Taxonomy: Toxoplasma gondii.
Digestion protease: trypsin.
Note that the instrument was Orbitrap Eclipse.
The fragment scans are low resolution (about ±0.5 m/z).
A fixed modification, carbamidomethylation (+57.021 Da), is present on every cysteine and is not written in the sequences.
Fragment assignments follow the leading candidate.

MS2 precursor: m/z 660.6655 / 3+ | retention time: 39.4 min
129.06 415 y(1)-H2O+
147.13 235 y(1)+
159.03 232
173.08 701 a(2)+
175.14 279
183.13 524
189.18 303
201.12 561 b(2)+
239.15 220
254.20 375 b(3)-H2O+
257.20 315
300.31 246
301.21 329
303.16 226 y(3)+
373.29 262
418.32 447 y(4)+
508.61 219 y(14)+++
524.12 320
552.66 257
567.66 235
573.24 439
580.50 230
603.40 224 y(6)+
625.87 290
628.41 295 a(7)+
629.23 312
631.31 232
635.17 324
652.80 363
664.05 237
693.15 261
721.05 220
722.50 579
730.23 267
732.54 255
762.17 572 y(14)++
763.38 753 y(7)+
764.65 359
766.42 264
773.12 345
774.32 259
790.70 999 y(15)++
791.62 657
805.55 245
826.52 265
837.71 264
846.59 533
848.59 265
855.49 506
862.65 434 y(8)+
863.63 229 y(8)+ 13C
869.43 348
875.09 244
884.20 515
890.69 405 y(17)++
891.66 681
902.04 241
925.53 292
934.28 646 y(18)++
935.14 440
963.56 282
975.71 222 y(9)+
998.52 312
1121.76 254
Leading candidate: LSAEGPTTM[+15.9949]TLVCGKDGVK 99%
Modifications: oxidation on M9; Matched intensity: 35%; Bond coverage: 11 of 18; Observed mass: 1978.975 Da